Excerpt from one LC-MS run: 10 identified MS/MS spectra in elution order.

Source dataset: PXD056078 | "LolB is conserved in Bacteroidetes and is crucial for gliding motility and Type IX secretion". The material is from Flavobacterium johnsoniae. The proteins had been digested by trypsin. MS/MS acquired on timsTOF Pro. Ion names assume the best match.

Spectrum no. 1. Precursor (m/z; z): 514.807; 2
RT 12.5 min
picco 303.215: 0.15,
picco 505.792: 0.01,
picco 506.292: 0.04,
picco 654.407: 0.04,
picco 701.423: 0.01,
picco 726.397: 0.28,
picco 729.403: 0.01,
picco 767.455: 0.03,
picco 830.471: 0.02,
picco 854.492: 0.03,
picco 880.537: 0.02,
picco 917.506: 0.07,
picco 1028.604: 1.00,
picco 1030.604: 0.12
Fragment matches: y2 = 303.215 | b6 = 726.397 | b7 = 854.492 | y6-NH3 = 767.455 | y7-NH3 = 880.537 | prec-H2O++ = 505.792 | prec-NH3++ = 506.292 | prec = 1028.604
Top hit: MIIRPDKR, 0.90

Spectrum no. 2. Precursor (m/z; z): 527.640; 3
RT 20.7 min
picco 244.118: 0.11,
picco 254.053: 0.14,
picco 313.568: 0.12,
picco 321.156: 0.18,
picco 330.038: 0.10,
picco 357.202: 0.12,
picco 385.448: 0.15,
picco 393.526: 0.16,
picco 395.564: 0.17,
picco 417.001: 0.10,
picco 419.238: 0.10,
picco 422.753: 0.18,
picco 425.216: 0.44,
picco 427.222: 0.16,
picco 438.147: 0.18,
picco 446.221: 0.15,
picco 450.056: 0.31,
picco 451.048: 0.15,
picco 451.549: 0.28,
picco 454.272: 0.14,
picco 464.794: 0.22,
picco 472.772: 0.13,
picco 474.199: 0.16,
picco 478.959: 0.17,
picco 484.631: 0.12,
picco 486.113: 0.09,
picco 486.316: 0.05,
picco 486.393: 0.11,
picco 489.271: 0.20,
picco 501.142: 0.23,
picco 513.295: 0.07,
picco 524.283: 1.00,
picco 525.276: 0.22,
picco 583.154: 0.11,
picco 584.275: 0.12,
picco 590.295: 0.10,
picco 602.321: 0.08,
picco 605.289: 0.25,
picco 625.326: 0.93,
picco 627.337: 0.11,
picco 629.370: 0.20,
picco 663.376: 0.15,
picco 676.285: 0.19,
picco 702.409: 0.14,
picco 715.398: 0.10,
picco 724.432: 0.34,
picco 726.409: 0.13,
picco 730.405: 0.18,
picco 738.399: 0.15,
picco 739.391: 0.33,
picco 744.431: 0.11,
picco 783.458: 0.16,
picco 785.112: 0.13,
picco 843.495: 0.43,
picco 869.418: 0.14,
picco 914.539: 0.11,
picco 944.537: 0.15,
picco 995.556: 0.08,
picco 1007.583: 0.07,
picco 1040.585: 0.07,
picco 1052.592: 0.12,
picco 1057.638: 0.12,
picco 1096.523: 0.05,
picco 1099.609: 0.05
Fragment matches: y3 = 425.216 | y4 = 524.283 | y5 = 625.326 | y7++ = 419.238 | y9 = 995.556 | b7 = 744.431 | b8 = 843.495 | b10 = 1057.638 | y9-H2O++ = 489.271 | b7-H2O = 726.409 | b10-NH3 = 1040.585
Top hit: IKDKTTGVITVYSR, 0.90

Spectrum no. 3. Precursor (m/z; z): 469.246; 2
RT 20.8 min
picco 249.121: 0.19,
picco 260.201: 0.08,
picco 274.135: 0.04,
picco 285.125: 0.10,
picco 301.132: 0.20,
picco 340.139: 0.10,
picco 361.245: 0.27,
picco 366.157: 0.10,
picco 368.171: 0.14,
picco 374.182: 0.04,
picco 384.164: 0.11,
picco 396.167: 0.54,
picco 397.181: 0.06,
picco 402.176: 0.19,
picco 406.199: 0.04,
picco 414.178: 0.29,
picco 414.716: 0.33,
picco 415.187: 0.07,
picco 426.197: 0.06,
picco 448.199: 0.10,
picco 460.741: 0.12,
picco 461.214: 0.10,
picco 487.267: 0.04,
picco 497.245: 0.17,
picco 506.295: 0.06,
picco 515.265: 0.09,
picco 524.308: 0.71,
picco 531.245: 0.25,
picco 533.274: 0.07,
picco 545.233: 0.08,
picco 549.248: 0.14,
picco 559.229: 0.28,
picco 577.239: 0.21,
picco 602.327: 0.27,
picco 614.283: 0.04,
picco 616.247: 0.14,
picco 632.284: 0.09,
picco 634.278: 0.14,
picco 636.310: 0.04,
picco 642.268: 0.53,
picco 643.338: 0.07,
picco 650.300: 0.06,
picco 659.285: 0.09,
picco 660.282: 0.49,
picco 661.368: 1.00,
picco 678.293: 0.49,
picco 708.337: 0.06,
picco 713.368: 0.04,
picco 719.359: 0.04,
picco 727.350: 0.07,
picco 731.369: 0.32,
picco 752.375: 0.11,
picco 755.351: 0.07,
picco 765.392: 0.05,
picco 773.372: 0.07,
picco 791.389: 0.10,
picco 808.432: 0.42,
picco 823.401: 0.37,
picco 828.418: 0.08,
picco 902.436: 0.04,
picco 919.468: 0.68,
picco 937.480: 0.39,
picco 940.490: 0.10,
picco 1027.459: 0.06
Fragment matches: y2 = 260.201 | y3 = 361.245 | y4 = 524.308 | y5 = 661.368 | y6 = 808.432 | b3 = 414.178 | b4 = 577.239 | b5 = 678.293 | y4-H2O = 506.295 | b3-H2O = 396.167 | b4-H2O = 559.229 | b5-H2O = 660.282 | b6-H2O = 773.372 | a2 = 249.121 | a4 = 549.248 | prec = 937.480 | internal HY = 301.132 | internal HYT-H2O = 384.164 | internal HYT = 402.176 | internal FHY = 448.199 | internal HYTI = 515.265
Top hit: EFHYTIK, 0.99

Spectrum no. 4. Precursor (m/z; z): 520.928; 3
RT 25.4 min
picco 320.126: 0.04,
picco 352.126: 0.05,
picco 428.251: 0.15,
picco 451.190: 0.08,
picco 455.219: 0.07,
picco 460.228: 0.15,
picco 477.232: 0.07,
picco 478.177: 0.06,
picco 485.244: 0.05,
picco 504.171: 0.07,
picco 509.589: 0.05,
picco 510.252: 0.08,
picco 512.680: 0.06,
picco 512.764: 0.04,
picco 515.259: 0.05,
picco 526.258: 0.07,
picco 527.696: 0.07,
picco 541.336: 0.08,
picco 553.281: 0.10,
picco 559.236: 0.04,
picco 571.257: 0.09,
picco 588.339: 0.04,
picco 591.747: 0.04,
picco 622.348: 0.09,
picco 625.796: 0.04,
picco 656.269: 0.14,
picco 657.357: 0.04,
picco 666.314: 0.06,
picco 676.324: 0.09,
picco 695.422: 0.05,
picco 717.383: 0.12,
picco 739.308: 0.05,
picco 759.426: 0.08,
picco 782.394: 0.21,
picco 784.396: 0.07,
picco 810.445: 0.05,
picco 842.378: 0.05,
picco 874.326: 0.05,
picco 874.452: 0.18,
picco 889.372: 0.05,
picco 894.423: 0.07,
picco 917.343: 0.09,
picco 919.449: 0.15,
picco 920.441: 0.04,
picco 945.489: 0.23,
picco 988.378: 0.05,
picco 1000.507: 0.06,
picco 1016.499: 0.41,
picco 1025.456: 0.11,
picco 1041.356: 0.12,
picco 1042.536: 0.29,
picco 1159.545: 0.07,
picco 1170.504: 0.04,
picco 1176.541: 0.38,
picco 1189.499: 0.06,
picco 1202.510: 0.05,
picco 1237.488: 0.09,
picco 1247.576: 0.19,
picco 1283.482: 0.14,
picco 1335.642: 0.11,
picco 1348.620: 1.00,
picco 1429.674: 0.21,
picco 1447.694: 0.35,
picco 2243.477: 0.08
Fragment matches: y5 = 622.348 | y6 = 782.394 | y7 = 919.449 | y7++ = 460.228 | y8 = 1016.499 | y9 = 1176.541 | y10 = 1247.576 | y11 = 1348.620 | y12 = 1447.694 | y12-H2O = 1429.674 | prec-NH3+++ = 515.259
Top hit: IVTAC(cam)PHC(cam)FNTLK, 0.99

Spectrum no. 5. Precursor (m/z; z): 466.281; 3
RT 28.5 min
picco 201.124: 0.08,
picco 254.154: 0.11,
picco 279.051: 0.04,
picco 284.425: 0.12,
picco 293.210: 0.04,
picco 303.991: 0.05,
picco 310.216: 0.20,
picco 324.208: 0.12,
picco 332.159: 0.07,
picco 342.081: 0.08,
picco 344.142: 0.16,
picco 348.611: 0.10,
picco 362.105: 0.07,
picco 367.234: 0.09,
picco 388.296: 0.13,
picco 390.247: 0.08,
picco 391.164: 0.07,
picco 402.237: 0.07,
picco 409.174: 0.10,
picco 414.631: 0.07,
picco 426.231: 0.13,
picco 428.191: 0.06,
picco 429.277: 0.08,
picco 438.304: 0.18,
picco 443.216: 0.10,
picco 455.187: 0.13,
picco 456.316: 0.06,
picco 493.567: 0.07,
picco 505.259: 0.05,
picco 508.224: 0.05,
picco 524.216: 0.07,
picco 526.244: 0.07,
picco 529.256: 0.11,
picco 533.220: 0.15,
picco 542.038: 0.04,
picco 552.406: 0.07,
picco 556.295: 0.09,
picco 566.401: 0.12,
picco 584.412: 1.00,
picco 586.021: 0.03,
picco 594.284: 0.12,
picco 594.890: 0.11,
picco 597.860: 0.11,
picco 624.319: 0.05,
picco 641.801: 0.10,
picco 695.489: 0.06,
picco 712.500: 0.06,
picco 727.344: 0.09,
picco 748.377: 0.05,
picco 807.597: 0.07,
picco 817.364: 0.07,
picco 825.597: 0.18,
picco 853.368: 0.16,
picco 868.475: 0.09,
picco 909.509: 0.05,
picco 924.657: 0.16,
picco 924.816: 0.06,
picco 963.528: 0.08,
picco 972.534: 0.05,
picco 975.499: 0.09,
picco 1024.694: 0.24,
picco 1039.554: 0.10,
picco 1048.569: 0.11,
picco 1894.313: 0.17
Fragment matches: y3 = 388.296 | y5 = 584.412 | y6 = 712.500 | y7 = 825.597 | y8 = 924.657 | y6-NH3 = 695.489 | internal DDL = 344.142 | internal VLKP = 438.304 | internal DDLV = 443.216
Top hit: EDDLVLKPVLKK, 0.90

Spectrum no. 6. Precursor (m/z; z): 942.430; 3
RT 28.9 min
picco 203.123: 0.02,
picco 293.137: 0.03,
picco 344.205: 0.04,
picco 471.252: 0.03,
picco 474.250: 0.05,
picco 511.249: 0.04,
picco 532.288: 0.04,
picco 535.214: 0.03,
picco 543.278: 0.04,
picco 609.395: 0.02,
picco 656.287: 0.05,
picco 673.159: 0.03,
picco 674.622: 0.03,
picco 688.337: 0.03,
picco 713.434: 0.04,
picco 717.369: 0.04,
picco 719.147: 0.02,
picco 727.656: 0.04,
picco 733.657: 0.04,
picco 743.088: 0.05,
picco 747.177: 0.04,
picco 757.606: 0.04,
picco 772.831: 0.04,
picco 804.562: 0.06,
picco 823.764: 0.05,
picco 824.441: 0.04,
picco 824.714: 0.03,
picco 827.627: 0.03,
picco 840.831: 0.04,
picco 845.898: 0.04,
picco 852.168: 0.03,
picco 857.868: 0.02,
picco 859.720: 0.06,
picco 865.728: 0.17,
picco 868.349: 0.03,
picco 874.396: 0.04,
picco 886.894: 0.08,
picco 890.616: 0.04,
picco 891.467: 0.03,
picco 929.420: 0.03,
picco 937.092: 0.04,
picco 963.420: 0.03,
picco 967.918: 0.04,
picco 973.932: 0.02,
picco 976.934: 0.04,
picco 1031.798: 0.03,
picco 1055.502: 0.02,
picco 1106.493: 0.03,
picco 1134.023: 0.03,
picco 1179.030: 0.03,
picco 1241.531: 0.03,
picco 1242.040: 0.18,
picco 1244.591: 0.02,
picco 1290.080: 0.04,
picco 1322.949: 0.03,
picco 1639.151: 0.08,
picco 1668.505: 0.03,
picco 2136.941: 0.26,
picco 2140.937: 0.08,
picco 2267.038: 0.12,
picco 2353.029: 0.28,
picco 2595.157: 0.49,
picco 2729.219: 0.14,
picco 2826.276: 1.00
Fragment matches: y15++ = 845.898 | y23 = 2353.029 | y24++ = 1241.531 | y25 = 2595.157 | y25+++ = 865.728 | b3 = 344.205 | b7 = 688.337 | b9 = 874.396 | b18++ = 967.918 | a2 = 203.123
Top hit: VMIESGAGESSSYTDKEYSDAGAEITK, 0.90

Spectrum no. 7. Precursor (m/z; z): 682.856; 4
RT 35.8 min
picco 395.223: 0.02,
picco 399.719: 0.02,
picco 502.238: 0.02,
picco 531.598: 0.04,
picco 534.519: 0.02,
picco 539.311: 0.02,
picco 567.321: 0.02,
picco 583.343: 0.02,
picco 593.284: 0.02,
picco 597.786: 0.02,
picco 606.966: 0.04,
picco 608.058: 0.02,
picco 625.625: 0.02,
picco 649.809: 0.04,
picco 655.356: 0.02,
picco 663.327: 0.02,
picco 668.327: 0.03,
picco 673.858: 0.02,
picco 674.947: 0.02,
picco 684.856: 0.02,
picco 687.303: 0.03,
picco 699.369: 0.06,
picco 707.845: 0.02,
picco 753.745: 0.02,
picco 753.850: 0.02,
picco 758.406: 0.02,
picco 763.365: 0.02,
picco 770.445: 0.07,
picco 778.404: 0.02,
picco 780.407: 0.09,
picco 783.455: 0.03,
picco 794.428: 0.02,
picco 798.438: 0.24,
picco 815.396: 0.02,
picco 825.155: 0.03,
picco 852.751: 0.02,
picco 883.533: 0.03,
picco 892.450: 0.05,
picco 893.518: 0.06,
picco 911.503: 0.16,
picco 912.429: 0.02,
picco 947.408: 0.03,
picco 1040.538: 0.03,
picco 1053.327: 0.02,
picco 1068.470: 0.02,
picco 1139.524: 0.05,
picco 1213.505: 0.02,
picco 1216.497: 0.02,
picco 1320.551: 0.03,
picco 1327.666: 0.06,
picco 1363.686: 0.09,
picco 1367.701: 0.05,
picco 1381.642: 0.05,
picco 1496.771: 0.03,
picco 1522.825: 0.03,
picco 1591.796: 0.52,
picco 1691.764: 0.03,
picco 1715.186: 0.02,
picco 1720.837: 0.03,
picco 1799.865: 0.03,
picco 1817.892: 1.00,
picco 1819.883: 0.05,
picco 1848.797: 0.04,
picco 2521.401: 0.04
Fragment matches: y3 = 395.223 | y12 = 1381.642 | y14 = 1591.796 | y15 = 1720.837 | y16 = 1817.892 | b6 = 699.369 | b7 = 798.438 | b7++ = 399.719 | b8 = 911.503 | y16-H2O = 1799.865 | b5-NH3 = 567.321 | b8-H2O = 893.518 | b15-NH3++ = 758.406 | a7 = 770.445 | a8 = 883.533
Top hit: QKLVDDVIPEPLGGAHYDRETTFK, 0.90

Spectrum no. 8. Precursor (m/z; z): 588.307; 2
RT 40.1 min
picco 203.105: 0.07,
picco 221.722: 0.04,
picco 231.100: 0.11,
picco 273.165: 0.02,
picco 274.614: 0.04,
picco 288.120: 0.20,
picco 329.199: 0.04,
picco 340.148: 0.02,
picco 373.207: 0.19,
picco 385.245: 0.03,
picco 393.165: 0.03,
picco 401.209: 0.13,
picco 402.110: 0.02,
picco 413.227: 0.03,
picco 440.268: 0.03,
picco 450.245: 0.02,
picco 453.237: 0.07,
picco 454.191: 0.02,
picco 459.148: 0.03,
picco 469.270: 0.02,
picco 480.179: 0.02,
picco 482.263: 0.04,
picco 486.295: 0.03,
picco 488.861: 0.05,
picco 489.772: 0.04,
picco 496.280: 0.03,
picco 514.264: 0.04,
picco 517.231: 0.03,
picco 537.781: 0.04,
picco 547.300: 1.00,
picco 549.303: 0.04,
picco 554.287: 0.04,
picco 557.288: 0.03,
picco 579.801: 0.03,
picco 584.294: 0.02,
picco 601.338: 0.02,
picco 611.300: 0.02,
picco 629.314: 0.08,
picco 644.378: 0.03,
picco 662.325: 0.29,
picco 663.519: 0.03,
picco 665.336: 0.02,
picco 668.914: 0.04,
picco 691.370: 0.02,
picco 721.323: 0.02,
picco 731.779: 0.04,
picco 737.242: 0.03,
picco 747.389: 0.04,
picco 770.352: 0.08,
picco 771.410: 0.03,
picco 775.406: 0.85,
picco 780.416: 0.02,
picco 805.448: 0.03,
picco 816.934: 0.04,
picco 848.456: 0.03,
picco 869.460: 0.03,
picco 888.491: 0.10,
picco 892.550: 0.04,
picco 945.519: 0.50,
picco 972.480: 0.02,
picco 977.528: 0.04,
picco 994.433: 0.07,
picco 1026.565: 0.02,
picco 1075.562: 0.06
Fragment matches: y3 = 450.245 | y4 = 547.300 | y5 = 662.325 | y6 = 775.406 | y7 = 888.491 | y8 = 945.519 | y9++ = 537.781 | b2 = 231.100 | b3 = 288.120 | b4 = 401.209 | b6 = 629.314 | b5-H2O = 496.280 | b6-H2O = 611.300 | a2 = 203.105 | a4 = 373.207 | prec-NH3++ = 579.801
Top hit: TEGILDPFQR, 0.99

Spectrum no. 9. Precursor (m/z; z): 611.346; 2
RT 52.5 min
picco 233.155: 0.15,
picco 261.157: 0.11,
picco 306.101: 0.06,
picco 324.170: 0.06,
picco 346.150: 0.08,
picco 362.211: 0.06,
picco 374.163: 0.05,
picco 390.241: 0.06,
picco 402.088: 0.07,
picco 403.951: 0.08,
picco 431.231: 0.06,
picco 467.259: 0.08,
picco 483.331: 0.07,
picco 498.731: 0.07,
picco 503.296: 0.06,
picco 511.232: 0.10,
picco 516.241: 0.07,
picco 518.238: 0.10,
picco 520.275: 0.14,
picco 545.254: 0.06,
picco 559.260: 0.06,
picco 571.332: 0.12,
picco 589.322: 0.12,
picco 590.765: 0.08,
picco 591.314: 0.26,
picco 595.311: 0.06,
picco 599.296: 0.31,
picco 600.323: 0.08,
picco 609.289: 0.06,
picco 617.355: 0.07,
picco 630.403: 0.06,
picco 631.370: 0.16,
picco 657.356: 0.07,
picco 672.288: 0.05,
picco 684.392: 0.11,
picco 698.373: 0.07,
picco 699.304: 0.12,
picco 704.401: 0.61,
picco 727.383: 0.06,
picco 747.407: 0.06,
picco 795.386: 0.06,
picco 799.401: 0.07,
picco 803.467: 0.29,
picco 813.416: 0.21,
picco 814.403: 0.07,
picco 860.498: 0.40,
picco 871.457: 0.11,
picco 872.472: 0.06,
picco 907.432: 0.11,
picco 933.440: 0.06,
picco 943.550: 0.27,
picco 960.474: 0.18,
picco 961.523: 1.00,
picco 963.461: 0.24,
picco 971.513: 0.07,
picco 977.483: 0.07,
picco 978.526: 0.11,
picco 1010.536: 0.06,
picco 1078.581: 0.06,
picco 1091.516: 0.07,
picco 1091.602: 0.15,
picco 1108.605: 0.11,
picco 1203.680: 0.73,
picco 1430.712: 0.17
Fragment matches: y4 = 520.275 | y5 = 591.314 | y6 = 704.401 | y7 = 803.467 | y8 = 860.498 | y9 = 961.523 | y10 = 1108.605 | b2 = 261.157 | b3 = 362.211 | b6 = 631.370 | y10-NH3 = 1091.602
Top hit: LFTGVIAEIMK, 0.99

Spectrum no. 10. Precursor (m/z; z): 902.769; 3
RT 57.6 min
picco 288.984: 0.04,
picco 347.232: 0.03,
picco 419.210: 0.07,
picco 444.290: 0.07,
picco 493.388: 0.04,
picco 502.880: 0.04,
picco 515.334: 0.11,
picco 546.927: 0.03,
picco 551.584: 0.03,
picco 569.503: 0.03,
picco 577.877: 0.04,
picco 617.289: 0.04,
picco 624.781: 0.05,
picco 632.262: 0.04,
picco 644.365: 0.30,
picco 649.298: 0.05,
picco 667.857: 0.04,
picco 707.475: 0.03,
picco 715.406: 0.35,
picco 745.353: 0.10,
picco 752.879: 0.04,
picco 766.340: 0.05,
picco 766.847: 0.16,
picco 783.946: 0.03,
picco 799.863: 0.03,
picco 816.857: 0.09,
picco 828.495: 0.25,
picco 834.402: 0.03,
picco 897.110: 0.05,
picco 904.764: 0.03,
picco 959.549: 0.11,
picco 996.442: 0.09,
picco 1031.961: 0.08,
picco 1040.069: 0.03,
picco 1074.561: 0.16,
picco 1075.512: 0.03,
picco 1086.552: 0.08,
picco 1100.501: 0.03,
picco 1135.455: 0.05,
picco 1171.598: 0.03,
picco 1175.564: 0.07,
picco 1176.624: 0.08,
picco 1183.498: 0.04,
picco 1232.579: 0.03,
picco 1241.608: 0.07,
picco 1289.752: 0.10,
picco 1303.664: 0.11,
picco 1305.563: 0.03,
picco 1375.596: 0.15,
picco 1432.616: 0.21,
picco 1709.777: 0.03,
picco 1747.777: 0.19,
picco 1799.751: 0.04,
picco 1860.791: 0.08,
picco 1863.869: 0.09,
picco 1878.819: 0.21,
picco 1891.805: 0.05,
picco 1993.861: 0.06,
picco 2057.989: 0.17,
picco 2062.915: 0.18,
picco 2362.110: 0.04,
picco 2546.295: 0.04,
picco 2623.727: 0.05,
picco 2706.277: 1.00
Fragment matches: y4 = 444.290 | y5 = 515.334 | y6 = 644.365 | y7 = 715.406 | y8 = 828.495 | y9 = 959.549 | y10 = 1074.561 | y20 = 2057.989 | b5 = 649.298 | b12 = 1375.596 | b13 = 1432.616 | b14++ = 766.340 | b15++ = 816.857 | b16 = 1747.777 | b17 = 1878.819 | b18++ = 996.442 | b19 = 2062.915 | b19++ = 1031.961 | b22 = 2362.110 | b17-H2O = 1860.791 | prec = 2706.277
Top hit: YGEWLGC(cam)HMIGAGVTDMIAEAVVAR, 0.99